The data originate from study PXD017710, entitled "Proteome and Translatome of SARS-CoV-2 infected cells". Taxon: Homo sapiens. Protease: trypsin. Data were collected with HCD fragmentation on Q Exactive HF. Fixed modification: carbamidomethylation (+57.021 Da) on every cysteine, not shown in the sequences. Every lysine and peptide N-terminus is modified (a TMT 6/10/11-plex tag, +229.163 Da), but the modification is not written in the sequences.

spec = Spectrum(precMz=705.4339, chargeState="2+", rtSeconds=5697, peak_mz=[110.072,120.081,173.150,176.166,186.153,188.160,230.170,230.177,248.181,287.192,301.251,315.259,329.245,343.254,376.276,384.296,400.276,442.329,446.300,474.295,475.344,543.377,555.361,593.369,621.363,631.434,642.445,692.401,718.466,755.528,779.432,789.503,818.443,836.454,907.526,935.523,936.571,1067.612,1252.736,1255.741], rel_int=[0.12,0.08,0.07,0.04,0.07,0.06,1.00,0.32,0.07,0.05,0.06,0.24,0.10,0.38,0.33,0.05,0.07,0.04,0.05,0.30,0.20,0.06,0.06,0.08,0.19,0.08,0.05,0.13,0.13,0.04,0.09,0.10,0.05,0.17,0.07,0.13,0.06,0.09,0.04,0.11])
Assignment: LMFASGVVK
Chance of being right: 99%
Mods: only the fixed ones
Intensity explained: 72%
Bond coverage: 8 of 8
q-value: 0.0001
From protein: Lipase maturation factor 2 (LMF2, Q9BU23)
What each peak is: 376.276 (y1) | 475.344 (y2) | 631.434 (y4) | 718.466 (y5) | 789.503 (y6) | 936.571 (y7) | 1067.612 (y8) | 343.254 (b1) | 474.295 (b2) | 621.363 (b3) | 692.401 (b4) | 779.432 (b5) | 836.454 (b6) | 935.523 (b7) | 818.443 (b6-H2O) | 315.259 (a1) | 446.300 (a2) | 593.369 (a3) | 907.526 (a7) | 120.081 (immonium F) | 230.170 (whole tag)